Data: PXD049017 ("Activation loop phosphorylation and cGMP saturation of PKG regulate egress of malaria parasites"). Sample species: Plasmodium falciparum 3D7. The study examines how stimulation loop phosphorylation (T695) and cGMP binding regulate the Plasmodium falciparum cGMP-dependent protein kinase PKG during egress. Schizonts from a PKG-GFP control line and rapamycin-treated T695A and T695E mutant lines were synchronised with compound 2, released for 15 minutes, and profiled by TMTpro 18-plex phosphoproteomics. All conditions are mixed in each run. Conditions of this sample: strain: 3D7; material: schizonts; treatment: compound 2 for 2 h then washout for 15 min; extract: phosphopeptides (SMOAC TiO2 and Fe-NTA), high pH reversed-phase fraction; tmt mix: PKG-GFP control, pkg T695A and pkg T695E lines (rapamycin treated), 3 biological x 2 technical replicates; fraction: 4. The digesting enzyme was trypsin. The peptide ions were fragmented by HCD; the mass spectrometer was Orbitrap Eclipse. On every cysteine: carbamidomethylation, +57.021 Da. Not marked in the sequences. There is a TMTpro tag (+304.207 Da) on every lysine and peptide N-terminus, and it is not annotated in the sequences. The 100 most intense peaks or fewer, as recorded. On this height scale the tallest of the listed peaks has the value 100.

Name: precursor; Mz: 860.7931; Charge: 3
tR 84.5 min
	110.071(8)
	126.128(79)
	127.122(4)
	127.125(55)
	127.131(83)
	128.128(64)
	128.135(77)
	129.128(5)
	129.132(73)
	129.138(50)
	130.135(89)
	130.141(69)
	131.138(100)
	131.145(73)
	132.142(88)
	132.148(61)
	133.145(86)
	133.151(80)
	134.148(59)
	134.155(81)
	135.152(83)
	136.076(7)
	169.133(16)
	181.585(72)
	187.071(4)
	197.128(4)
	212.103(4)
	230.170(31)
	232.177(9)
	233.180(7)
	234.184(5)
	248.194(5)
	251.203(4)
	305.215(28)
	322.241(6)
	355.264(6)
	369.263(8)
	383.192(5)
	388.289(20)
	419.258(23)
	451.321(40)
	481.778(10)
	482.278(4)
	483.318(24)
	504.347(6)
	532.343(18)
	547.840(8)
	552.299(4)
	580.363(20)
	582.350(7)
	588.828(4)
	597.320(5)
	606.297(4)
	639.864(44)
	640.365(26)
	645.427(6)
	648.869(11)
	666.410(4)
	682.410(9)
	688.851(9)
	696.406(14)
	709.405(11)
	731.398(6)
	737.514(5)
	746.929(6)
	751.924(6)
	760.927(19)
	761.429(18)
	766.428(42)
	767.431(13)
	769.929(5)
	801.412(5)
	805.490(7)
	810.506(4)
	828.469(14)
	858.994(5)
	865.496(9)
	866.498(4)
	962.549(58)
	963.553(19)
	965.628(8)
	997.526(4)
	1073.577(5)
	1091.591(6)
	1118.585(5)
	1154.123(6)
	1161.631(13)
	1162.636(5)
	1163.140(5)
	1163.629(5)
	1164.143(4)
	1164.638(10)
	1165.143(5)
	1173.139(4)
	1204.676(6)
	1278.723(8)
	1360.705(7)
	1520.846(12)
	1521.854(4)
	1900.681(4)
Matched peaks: 126.128 reporter, 127.122 reporter, 127.125 reporter, 127.131 reporter, 128.128 reporter, 128.135 reporter, 129.128 reporter, 129.132 reporter, 129.138 reporter, 130.135 reporter, 130.141 reporter, 131.138 reporter, 131.145 reporter, 132.142 reporter, 132.148 reporter, 133.145 reporter, 133.151 reporter, 134.148 reporter, 134.155 reporter, 135.152 reporter, 169.133 internal PV-CO, 187.071 internal GE, 197.128 internal PV, 305.215 tag ion, 369.263 b1 2+, 383.192 internal EPVG, 451.321 y1, 481.778 y6 2+, 482.278 y6 2+ iso1, 483.318 b3 2+, 547.840 b4 2+, 580.363 y2, 582.350 b5-H3PO4 2+, 639.864 b6-H3PO4 2+, 640.365 b6-H3PO4 2+ iso1, 688.851 b6 2+, 696.406 b7-H3PO4 2+, 709.405 y3, 737.514 b1, 760.927 b8-H3PO4 2+, 761.429 b8-H3PO4 2+ iso1, 766.428 y4, 767.431 y4 iso1, 858.994 b10-H3PO4 2+, 865.496 y5, 866.498 y5 iso1, 962.549 y6, 963.553 y6 iso1, 965.628 b3, 1073.577 y7-H2O, 1091.591 y7, 1204.676 y8, 1278.723 b6-H3PO4, 1520.846 b8-H3PO4, 1521.854 b8-H3PO4 iso1
Rank 1: KIDES(ph)DIEPVGEEK, probability 0.99
Monoisotopic mass: 2579.3553 Da; Mass error: +0.8 ppm; Source protein: Mitochondrial carrier protein, putative (PF3D7_0908800, Q8I364); Species: Plasmodium falciparum; Neutral mass: 2579.357 Da; Residues the ladder does not order: I2-D3, S5-D6